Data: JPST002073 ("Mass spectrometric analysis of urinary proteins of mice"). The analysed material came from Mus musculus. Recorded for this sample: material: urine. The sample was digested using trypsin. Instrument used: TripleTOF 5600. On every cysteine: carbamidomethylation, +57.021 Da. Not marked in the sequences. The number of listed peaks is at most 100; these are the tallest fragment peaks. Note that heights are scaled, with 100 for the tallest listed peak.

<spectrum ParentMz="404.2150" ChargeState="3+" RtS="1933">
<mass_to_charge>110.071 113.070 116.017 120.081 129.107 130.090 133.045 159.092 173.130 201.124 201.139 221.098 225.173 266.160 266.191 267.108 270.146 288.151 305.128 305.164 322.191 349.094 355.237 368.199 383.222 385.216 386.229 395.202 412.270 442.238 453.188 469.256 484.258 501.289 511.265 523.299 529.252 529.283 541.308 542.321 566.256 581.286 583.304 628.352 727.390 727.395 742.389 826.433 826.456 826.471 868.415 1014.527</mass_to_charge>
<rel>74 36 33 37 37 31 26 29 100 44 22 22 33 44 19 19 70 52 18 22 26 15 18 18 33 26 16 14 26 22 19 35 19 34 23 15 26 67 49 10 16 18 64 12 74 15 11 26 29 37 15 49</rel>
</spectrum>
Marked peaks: 529.283 b5, 583.304 y4, 120.081 imm F, 469.256 y3, 322.191 y2, 385.216 b3, 826.433 y7, 511.265 b5-H2O, 305.164 y2-NH3, 442.238 b4, 368.199 b3-NH3, 628.352 b6, 742.389 b7
Peptide call: RLDGSVNFFR
Conf.: 0.99
Chemical formula: C54H83N17O15
Calculated mass: 1209.6255 Da
Matched intensity: 24%
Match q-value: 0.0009
Protein match: Angiopoietin-related protein 2 (Angptl2, Q9R045)
Protein's organism: Mus musculus
Neutral mass: 1209.623 Da